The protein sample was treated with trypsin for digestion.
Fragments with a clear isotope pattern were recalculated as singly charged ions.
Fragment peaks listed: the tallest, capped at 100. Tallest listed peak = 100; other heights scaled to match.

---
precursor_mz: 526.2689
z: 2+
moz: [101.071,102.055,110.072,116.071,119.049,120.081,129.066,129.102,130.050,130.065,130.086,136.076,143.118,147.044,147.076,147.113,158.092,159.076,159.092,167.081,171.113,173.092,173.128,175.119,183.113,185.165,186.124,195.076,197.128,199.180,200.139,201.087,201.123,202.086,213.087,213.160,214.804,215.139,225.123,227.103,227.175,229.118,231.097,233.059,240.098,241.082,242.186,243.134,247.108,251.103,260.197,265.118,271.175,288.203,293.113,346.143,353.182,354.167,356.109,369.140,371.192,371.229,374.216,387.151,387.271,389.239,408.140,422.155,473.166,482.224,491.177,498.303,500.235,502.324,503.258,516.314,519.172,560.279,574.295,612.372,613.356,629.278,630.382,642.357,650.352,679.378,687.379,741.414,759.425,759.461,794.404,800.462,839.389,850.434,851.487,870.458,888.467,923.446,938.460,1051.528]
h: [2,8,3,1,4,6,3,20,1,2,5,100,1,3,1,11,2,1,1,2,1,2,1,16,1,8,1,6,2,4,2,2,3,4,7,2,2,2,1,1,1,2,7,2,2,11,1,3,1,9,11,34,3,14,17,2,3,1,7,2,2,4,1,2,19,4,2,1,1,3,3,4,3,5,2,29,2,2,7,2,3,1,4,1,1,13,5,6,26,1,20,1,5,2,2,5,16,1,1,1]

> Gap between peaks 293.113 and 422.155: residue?
Gap of 129.042 observed, consistent with residue mass 129.043 for glutamate (E).

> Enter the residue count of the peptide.
The peptide has 8 residues.

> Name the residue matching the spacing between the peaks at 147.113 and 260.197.
Measured gap 113.084 versus residue mass 113.084: a match to leucine or isoleucine (L/I).

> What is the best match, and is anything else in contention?
#1 YEEQLELK (0.99)

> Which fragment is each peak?
  101.071 immonium Q
  102.055 immonium E
  129.102 y1-H2O
  130.086 y1-NH3
  136.076 immonium Y
  147.113 y1
  215.139 internal-LE-CO
  225.123 internal-LE-H2O
  242.186 y2-H2O
  243.134 internal-LE
  260.197 y2
  265.118 a2
  293.113 b2
  353.182 internal-EQL-H2O
  369.140 internal-EEQ-H2O
  371.192 internal-EQL
  371.229 y3-H2O
  387.151 internal-EEQ
  389.239 y3
  422.155 b3
  500.235 internal-EEQL
  502.324 y4
  612.372 y5-H2O
  613.356 y5-NH3
  630.382 y5
  741.414 y6-H2O
  759.425 y6
  870.458 y7-H2O
  888.467 y7
  1051.528 p

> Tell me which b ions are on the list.
b2 and b3.

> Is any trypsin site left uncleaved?
No.

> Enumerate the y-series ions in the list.
y1, y2, y3, y4, y5, y6 and y7.